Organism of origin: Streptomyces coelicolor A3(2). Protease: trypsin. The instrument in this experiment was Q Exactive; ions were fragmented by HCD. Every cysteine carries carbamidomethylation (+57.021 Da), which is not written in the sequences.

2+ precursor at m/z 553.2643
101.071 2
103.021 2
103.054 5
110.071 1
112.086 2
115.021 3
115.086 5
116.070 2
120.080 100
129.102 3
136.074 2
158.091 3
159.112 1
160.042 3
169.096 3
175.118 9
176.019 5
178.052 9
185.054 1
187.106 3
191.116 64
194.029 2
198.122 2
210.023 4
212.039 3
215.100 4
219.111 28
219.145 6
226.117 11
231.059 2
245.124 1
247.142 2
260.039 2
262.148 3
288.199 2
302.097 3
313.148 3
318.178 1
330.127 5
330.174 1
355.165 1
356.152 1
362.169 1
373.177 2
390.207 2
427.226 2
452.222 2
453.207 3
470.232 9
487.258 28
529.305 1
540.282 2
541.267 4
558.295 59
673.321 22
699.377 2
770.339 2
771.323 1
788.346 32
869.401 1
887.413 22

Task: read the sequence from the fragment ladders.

Precursor m/z 553.2643 at 2+ works out to 1104.514 Da neutral mass.

For the y series, read from the C-terminus and start from water plus a proton (19.018):
y1 175.118: +156.100 = R
y2 262.148: +87.030 = S
y3 390.207: +128.059 = Q
y4 487.258: +97.051 = P
y5 558.295: +71.037 = A
y6 673.321: +115.026 = D
y7 788.346: +115.025 = D
y8 887.413: +99.067 = V
Between the last y ion and the whole peptide (MH+): 218.11 = tentatively A + F, order unknown

The b series is read from the N-terminus and starts from a proton (1.007):
b2 219.111: +218.104 = tentatively A + F, order unknown
b3 318.178: +99.067 = V

Partial sequence: [gap 218.104]VDDAPQSR.

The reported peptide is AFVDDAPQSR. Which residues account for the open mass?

218.104 = AF (calculated 218.106)
Calculated mass 1104.520 Da; observed 1104.514 Da.

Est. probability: 99%
Fragment assignments: 175.118 -> y1 | 262.148 -> y2 | 390.207 -> y3 | 487.258 -> y4 | 558.295 -> y5 | 673.321 -> y6 | 788.346 -> y7 | 887.413 -> y8 | 219.111 -> b2 | 318.178 -> b3 | 158.091 -> y1-17 | 245.124 -> y2-17 | 373.177 -> y3-17 | 470.232 -> y4-17 | 540.282 -> y5-18 | 541.267 -> y5-17 | 770.339 -> y7-18 | 771.323 -> y7-17 | 869.401 -> y8-18 | 191.116 -> a2 | 169.096 -> internal-AP | 187.106 -> internal-VD-28 | 198.122 -> internal-PQ-28 | 215.100 -> internal-VD | 219.145 -> internal-FV-28 | 226.117 -> internal-PQ | 231.059 -> internal-DD | 247.142 -> internal-FV | 302.097 -> internal-DDA | 313.148 -> internal-PQS | 330.127 -> internal-VDD | 362.169 -> internal-FVD | 101.071 -> Imm-Q | 112.086 -> Imm-R-17 | 120.080 -> Imm-F